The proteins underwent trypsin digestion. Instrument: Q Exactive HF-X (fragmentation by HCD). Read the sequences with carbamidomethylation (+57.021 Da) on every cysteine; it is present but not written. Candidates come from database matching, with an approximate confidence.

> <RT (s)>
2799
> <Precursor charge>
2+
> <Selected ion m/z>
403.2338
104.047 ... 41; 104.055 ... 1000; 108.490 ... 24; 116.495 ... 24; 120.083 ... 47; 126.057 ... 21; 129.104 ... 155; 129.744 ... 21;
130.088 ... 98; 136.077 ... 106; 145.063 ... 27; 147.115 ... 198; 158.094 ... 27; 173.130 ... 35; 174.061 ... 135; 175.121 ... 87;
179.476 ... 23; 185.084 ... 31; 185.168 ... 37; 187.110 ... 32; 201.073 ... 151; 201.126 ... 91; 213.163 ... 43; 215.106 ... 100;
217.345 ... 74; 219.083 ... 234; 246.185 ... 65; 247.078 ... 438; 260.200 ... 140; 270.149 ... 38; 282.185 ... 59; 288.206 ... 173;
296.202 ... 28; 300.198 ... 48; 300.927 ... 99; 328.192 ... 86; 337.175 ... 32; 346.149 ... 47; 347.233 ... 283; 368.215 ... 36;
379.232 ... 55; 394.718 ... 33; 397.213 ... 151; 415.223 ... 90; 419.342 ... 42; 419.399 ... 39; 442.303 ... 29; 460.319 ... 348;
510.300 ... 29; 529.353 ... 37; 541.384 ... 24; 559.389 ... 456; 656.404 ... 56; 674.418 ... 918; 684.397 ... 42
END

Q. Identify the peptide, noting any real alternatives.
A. MDVLSLK [0.99]

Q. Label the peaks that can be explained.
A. 104.055 immonium M, 129.104 y1-H2O, 130.088 y1-NH3, 147.115 y1, 173.130 int. LS-CO, 185.168 int. VL-CO, 187.110 int. DV-CO, 201.126 int. LS, 213.163 int. VL, 215.106 int. DV, 219.083 a2, 247.078 b2, 260.200 y2, 282.185 int. VLS-H2O, 300.198 int. VLS, 328.192 int. DVL, 346.149 b3, 347.233 y3, 394.718 parent-NH3 2+, 415.223 int. DVLS, 442.303 y4-H2O, 460.319 y4, 559.389 y5, 656.404 y6-H2O, 674.418 y6

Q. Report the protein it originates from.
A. UDP-N-acetylmuramoyl-tripeptide--D-alanyl-D-alanine ligase (murF, A0AAW9K2V8, Carnobacterium maltaromaticum), residues 1 to 7.

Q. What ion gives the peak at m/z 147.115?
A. The peak at m/z 147.115 is the ion y1, which here means the last residue (K), charge 1+.

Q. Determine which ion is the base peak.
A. m/z 104.055 is identified as immonium M, representing the immonium ion of methionine.

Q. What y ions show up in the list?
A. y1, y2, y3, y4, y5 and y6.